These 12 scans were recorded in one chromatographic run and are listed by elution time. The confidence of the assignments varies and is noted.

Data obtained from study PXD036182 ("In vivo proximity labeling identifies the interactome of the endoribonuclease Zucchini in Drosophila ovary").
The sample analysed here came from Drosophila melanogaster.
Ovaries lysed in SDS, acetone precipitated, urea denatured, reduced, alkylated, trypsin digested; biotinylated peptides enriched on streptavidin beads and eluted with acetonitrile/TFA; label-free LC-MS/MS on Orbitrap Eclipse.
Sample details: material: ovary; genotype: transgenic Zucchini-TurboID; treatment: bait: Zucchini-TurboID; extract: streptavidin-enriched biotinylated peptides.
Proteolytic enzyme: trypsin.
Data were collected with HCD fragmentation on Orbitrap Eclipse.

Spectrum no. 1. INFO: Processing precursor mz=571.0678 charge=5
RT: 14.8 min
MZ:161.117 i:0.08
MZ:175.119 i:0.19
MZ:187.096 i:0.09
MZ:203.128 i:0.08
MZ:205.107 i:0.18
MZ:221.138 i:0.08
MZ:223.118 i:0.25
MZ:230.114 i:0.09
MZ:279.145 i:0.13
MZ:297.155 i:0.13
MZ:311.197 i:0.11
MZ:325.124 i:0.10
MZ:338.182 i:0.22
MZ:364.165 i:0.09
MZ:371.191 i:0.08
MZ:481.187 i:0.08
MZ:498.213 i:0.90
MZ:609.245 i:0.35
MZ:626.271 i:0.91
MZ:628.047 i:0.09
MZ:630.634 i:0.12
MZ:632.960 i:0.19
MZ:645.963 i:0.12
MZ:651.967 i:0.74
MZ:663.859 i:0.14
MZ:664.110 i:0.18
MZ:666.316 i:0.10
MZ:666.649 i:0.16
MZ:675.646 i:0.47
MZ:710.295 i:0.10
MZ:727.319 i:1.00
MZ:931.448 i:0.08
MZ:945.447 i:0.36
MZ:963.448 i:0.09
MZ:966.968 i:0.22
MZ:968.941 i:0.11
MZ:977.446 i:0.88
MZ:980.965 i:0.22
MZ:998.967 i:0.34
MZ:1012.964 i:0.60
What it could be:
#1 SGTHNM(ox)YREYRDLTVGGAVTQC(cam)YR with an M+1 precursor (confidence 0.90)
Neutral mass: 2850.303 Da (M+1 peak)
Annotated peaks: y1 = 175.119 | internal-TQ = 230.114 | y2 = 338.182 | y5++ = 364.165 | y3-NH3 = 481.187 | y3 = 498.213 | y4-NH3 = 609.245 | y4 = 626.271 | b16+++ = 632.960 | b17+++ = 651.967 | b18+++ = 675.646 | y5-NH3 = 710.295 | y5 = 727.319 | b17-NH3++ = 968.941 | b17++ = 977.446 | b18++ = 1012.964

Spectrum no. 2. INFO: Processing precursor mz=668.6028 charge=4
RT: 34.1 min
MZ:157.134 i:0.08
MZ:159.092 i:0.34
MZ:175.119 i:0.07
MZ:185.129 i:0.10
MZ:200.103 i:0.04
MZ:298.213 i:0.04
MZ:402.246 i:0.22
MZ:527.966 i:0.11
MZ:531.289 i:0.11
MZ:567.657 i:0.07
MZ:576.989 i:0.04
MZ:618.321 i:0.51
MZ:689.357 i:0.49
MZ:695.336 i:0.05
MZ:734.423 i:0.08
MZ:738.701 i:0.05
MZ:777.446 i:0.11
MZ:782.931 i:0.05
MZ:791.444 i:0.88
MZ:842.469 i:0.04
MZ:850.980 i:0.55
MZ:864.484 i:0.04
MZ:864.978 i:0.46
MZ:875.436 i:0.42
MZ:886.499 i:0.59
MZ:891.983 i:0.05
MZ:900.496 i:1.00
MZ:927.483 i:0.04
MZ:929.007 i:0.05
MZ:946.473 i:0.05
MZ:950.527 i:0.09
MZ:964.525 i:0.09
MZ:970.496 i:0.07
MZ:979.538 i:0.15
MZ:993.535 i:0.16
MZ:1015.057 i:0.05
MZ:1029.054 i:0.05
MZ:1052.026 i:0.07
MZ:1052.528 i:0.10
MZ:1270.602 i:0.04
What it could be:
#1 ALIAAQYSGAQVKVADNFKFGETNK with an M+1 precursor (confidence 0.60)
Neutral mass: 2670.382 Da (M+1 peak)
Annotated peaks: a2 = 157.134 | b2 = 185.129 | b3 = 298.213 | y17+++ = 618.321 | y6 = 695.336 | y8 = 970.496 | b19-H2O++ = 979.538 | y19++ = 1052.026 | y19++ M+1 = 1052.528 | y11 = 1270.602

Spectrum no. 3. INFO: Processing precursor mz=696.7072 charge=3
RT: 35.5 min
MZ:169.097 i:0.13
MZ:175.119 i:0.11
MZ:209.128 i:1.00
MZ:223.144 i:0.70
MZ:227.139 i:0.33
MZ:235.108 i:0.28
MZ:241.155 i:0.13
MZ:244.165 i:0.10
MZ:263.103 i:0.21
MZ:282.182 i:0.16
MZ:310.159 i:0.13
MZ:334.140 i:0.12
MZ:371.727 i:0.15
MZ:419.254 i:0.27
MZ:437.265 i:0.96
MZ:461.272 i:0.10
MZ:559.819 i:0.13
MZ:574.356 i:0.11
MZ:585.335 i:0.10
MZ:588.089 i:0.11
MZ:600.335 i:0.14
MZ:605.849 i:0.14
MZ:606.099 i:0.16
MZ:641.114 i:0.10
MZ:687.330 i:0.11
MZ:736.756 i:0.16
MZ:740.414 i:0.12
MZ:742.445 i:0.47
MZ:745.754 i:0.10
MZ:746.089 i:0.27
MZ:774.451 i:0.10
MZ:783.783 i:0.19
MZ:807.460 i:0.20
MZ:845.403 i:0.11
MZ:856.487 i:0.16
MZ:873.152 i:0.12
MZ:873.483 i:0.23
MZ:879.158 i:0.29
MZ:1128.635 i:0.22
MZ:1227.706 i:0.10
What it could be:
#1 DFAAGGISAAVSK(cam)TAVAPIER (confidence 0.40)
Neutral mass: 2087.100 Da
Annotated peaks: y1 = 175.119 | y3++ = 209.128 | a2 = 235.108 | b2 = 263.103 | internal-API = 282.182 | b3 = 334.140 | y5 = 585.335 | y11-NH3++ = 605.849 | y8 = 856.487 | y10 = 1128.635 | y11 = 1227.706

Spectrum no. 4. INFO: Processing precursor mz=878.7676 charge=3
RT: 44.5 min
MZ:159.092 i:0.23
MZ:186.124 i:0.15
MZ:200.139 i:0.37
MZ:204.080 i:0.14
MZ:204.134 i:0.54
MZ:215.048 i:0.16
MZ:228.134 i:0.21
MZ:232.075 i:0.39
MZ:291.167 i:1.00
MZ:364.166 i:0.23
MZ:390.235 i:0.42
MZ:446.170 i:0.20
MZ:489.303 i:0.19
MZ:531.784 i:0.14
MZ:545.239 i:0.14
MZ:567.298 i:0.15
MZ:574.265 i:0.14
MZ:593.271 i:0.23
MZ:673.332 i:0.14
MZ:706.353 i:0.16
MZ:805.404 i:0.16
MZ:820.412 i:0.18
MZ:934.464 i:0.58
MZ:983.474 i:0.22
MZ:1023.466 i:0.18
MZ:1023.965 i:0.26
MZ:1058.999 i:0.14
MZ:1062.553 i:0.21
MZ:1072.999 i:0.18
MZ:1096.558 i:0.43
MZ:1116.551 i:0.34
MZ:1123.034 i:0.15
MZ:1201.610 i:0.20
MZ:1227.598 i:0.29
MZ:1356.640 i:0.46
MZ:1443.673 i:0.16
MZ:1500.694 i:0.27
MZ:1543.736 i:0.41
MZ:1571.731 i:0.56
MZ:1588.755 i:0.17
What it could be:
#1 AC(cam)YGVLRYIMESGAKGC(cam)EVVVSGK with an M+1 precursor (confidence 0.99)
Neutral mass: 2633.281 Da (M+1 peak)
Annotated peaks: y2-H2O = 186.124 | internal-AK = 200.139 | a2 = 204.080 | y2 = 204.134 | b2 = 232.075 | y3 = 291.167 | y4 = 390.235 | internal-GC(cam)EV = 446.170 | y5 = 489.303 | y10++ = 531.784 | y11++ = 567.298 | b7 = 820.412 | y9 = 934.464 | b8 = 983.474 | b18++ = 1023.466 | b18++ M+1 = 1023.965 | y10 = 1062.553 | b19++ = 1072.999 | b9 = 1096.558 | y22++ = 1201.610 | b10 = 1227.598 | b11 = 1356.640 | b12 = 1443.673 | b13 = 1500.694 | a14 = 1543.736 | b14 = 1571.731

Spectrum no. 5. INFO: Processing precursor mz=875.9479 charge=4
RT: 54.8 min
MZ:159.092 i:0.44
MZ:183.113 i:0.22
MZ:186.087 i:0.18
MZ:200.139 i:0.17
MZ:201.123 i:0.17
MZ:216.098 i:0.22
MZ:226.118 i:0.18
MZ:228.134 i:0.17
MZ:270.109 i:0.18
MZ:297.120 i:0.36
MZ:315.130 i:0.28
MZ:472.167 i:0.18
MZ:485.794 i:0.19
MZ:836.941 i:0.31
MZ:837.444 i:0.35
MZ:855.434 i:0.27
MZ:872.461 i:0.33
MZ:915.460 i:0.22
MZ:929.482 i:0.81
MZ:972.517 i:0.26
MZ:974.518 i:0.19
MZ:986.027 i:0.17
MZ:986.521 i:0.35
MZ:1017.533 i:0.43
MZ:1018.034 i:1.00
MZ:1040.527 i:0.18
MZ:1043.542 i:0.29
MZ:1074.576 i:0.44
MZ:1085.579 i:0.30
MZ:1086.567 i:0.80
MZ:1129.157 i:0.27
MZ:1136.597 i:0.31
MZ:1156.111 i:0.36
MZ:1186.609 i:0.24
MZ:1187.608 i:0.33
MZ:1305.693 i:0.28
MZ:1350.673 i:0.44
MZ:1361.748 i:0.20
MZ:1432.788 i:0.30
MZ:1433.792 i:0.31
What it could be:
#1 EGTDSSQGKPQLVSNINAC(cam)QSIVDAVRTTLGPR with an M+2 precursor (confidence 0.60)
Neutral mass: 3499.762 Da (M+2 peak)
Annotated peaks: b3-H2O = 270.109 | b5-H2O = 472.167 | y9++ = 485.794 | y15++ = 836.941 | y15++ M+1 = 837.444 | y16++ = 872.461 | y17++ = 929.482 | y18++ = 986.027 | y18++ M+1 = 986.521 | y20++ = 1086.567

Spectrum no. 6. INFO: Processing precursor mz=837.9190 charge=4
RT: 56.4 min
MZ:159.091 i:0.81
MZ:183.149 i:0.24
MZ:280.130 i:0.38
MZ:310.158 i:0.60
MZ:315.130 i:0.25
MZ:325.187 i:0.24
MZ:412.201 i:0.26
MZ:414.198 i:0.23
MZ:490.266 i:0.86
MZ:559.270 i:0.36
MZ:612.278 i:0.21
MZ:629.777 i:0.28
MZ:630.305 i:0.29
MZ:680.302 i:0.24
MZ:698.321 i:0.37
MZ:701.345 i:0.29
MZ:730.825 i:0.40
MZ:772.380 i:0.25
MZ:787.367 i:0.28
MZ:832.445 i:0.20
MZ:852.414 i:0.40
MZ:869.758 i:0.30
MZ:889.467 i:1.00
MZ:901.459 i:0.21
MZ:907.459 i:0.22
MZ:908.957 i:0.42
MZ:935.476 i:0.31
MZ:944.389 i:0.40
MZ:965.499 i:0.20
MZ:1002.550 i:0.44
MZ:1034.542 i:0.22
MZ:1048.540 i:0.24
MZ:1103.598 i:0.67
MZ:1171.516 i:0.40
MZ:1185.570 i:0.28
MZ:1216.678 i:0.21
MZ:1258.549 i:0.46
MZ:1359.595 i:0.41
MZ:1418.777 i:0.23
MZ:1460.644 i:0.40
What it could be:
#1 WTNNLLPSRQFGYVVLTTSGGIMDH(cam)EEAR (confidence 0.30)
Neutral mass: 3347.647 Da
Annotated peaks: W immonium = 159.091 | b5-NH3 = 612.278 | y11++ = 629.777 | y12++ = 680.302 | y5 = 698.321 | y13++ = 730.825 | y14++ = 787.367 | y23+++ = 869.758 | y24+++ = 907.459 | y7 = 944.389 | y10 = 1171.516 | y11 = 1258.549 | y12 = 1359.595 | y13 = 1460.644

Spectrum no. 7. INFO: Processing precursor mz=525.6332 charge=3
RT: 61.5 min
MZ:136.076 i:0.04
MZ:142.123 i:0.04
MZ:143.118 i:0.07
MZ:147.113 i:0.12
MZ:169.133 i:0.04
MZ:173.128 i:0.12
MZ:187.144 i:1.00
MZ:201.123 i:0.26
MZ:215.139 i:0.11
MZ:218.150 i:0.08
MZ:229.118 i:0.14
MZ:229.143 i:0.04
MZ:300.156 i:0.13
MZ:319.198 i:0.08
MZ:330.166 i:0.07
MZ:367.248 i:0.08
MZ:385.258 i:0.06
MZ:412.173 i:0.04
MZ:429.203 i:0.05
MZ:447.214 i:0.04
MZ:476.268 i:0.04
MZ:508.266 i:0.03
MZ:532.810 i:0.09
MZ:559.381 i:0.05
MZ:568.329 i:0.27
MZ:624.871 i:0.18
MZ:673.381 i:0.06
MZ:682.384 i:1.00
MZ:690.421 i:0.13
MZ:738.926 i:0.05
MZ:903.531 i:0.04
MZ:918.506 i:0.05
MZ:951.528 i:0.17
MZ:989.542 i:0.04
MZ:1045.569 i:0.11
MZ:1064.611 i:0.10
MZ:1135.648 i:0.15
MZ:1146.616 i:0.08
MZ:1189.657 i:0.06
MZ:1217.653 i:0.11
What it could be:
#1 SLGIETAGGVMSVLIK (confidence 0.85)
Neutral mass: 1573.878 Da
Annotated peaks: y1 = 147.113 | a2 = 173.128 | y3++ = 187.144 | b2 = 201.123 | internal-GIE = 300.156 | y5 = 559.381 | y6 = 690.421 | y9 = 903.531

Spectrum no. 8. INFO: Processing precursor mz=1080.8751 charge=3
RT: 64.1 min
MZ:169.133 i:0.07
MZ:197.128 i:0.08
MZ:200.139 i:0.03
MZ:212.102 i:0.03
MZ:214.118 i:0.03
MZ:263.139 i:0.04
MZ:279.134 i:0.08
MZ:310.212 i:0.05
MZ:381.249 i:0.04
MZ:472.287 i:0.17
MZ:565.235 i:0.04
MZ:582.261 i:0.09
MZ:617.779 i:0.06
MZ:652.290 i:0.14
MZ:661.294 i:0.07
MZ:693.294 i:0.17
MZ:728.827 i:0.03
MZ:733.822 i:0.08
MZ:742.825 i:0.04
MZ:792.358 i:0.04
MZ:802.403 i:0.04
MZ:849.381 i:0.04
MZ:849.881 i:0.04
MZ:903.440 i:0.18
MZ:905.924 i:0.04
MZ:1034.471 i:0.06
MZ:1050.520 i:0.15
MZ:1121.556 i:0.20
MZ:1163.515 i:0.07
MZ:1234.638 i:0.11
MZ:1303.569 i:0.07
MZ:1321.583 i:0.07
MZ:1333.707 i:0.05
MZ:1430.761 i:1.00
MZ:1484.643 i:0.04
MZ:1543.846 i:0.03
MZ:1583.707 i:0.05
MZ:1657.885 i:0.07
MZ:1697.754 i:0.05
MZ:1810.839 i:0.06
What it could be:
#1 PNTDHQPIMEASYVNIPVIAFTNTDSPLR (confidence 0.99)
Neutral mass: 3239.603 Da
Annotated peaks: internal-PV-CO = 169.133 | internal-PV = 197.128 | b2 = 212.102 | internal-VN = 214.118 | internal-YV = 263.139 | internal-IPV = 310.212 | internal-PVIA = 381.249 | y4 = 472.287 | b5 = 565.235 | b10++ = 582.261 | b11++ = 617.779 | b12-H2O++ = 652.290 | b12++ = 661.294 | b6 = 693.294 | b13-H2O++ = 733.822 | b13++ = 742.825 | b14++ = 792.358 | y7 = 802.403 | b15++ = 849.381 | b15++ M+1 = 849.881 | b16++ = 905.924 | b9 = 1034.471 | y9 = 1050.520 | y10 = 1121.556 | b10 = 1163.515 | y11 = 1234.638 | b12-H2O = 1303.569 | b12 = 1321.583 | y12 = 1333.707 | y13 = 1430.761 | b13 = 1484.643 | y14 = 1543.846 | b14 = 1583.707 | y15 = 1657.885 | b15 = 1697.754 | b16 = 1810.839

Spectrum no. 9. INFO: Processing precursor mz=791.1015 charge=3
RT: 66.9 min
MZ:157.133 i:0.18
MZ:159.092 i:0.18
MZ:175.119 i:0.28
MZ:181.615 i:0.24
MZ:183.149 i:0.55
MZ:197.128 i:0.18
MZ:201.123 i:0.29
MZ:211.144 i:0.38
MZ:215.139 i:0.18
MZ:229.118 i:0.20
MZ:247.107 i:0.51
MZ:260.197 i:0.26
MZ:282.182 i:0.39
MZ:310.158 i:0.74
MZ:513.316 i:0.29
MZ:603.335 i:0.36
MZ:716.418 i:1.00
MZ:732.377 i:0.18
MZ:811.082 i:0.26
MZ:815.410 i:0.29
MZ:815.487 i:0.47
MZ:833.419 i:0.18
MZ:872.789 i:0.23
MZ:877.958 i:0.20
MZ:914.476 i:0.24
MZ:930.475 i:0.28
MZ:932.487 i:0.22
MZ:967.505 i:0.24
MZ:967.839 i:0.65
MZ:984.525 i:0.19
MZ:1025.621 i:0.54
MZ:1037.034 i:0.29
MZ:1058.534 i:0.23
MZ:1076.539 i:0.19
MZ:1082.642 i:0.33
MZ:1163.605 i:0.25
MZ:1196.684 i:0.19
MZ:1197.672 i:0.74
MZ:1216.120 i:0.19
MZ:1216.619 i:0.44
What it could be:
#1 LTYK(bio)TVSGVNGPLVILDEVK (confidence 0.90)
Neutral mass: 2370.283 Da
Annotated peaks: b2-H2O = 197.128 | b2 = 215.139 | y9++ = 513.316 | y5 = 603.335 | y6 = 716.418 | b4 = 732.377 | b5-H2O = 815.410 | y7 = 815.487 | b5 = 833.419 | b6-H2O = 914.476 | b6 = 932.487 | y9 = 1025.621 | b8-H2O = 1058.534 | b8 = 1076.539 | y10 = 1082.642 | y11 = 1196.684

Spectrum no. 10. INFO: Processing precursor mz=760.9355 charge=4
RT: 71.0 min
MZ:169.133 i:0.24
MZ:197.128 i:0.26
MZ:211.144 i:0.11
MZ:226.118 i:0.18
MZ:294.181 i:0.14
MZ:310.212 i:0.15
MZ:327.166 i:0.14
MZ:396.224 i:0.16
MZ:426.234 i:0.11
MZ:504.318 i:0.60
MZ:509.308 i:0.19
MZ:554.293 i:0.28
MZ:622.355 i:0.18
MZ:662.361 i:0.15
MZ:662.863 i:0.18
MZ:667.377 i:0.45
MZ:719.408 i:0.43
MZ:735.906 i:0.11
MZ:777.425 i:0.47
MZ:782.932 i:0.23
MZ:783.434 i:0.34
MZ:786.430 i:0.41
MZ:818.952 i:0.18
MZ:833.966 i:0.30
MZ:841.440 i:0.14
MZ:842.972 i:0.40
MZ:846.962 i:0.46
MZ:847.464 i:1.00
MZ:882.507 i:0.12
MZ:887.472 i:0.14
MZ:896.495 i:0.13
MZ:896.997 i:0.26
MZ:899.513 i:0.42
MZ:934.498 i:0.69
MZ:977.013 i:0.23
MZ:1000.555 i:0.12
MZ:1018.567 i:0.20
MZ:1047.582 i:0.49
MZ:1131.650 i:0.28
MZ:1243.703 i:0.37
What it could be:
#1 PQTVQIPVIGGHSGVTILPVLSQSQPLFK (confidence 0.99)
Neutral mass: 3039.713 Da
Annotated peaks: internal-PV-CO = 169.133 | internal-PV = 197.128 | internal-IP = 211.144 | b2 = 226.118 | y2 = 294.181 | internal-IPV = 310.212 | b3 = 327.166 | b4 = 426.234 | y4 = 504.318 | b5 = 554.293 | y11++ = 622.355 | b6 = 667.377 | y6 = 719.408 | b15++ = 735.906 | b16-H2O++ = 777.425 | b16++ = 786.430 | b17-H2O++ = 833.966 | b17++ = 842.972 | y7 = 847.464 | b18++ = 899.513 | y8 = 934.498 | y9 = 1047.582 | y11 = 1243.703

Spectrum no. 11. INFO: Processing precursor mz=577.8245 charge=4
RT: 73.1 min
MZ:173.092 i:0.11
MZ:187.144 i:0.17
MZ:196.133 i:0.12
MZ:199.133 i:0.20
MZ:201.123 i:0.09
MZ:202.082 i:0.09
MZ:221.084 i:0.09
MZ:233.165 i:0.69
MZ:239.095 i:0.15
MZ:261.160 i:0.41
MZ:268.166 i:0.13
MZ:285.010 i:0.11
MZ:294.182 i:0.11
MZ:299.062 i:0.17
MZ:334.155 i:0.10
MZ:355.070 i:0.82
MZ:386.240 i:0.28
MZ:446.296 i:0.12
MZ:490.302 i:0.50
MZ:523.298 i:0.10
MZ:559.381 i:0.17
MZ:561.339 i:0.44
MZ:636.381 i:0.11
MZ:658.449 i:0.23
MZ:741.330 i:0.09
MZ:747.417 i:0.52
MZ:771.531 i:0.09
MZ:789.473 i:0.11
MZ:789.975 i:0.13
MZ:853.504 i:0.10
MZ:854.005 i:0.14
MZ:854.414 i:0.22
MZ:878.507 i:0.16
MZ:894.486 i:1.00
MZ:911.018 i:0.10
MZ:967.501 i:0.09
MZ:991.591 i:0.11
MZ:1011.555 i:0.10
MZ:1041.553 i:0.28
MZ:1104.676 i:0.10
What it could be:
#1 ATISNDGATIMKLLEIIHPAAK with an M+1 precursor (confidence 0.99)
Neutral mass: 2307.269 Da (M+1 peak)
Annotated peaks: b2 = 173.092 | y2-NH3 = 201.123 | b3-H2O = 268.166 | y4 = 386.240 | y5 = 523.298 | y6 = 636.381 | y14++ = 789.473 | y14++ M+1 = 789.975 | y16++ = 853.504 | y16++ M+1 = 854.005 | y8 = 878.507 | y17++ = 911.018 | y9 = 991.591 | y19++ = 1011.555 | y10 = 1104.676

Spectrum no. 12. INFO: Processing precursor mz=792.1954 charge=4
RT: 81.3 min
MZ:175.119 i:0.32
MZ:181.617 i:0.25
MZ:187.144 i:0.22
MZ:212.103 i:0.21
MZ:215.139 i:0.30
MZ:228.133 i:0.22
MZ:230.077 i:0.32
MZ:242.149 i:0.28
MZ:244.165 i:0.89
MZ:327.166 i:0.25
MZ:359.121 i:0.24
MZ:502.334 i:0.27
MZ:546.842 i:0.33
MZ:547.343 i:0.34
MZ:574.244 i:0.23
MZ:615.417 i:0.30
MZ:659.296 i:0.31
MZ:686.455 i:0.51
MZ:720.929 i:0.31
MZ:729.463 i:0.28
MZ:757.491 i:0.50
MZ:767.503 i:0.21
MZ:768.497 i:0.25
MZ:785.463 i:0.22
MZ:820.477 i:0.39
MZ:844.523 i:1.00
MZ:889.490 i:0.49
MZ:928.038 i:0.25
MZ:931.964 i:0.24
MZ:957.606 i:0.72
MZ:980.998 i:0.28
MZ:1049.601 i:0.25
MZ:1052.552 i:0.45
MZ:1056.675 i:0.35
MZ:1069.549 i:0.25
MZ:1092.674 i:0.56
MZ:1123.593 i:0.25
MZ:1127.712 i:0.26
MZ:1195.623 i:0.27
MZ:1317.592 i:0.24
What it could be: none found
Neutral mass: 3164.752 Da